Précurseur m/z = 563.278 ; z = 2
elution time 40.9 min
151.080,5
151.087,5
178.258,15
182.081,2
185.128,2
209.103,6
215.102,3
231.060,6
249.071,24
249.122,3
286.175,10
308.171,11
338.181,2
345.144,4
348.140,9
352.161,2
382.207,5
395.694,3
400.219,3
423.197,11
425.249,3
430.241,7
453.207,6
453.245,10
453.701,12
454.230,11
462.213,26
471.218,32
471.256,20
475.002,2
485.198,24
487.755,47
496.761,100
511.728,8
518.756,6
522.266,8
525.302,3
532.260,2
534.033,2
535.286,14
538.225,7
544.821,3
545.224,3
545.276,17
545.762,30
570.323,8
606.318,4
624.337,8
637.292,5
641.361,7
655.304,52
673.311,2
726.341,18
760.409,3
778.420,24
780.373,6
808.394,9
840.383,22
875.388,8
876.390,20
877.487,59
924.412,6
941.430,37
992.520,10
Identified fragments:
249.07  y2 +DD
348.14  y3 +V
485.20  y4 +H
655.30  y6 +VA
726.34  y7 +A
840.38  y8 +N
941.43  y9 +T
471.22  y9^2
185.13  b2 +AL
286.18  b3 +T
400.22  b4 +N
471.26  b5 +A
570.32  b6 +V
641.36  b7 +A
778.42  b8 +H
877.49  b9 +V
992.52  b10 +D
496.76  b10^2
231.06  y2-H2O
538.23  y5-H2O
637.29  y6-H2O
924.41  y9-NH3
462.21  y9-H2O^2
518.76  y10-H2O^2
382.21  b4-H2O
453.25  b5-H2O
454.23  b5-NH3
624.34  b7-NH3
760.41  b8-H2O
430.24  b9-H2O^2
487.76  b10-H2O^2
209.10  int AH
215.10  int VD
308.17  int VAH
352.16  int HVD
423.20  int AHVD
Best match: ALTNAVAHVDD - 99%
Modifications: none
Explained intensity: 76%
Taxon: Homo sapiens
Precursor neutral mass: 1124.541 Da
Stretches of unproven order: A1-L2

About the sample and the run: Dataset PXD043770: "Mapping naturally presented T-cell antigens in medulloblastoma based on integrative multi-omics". The sample comes from Homo sapiens. Tissue lysed in CHAPS buffer; HLA-I (W6/32) and HLA-II (Tü39/L243) immunoaffinity purification, TFA elution, ultrafiltration; some ZipTip C18 desalted, others direct injection; label-free DDA on Orbitrap Fusion Lumos. The peptides were not produced by a protease digestion step. The spectra come from Orbitrap Fusion Lumos, and fragmentation was by CID.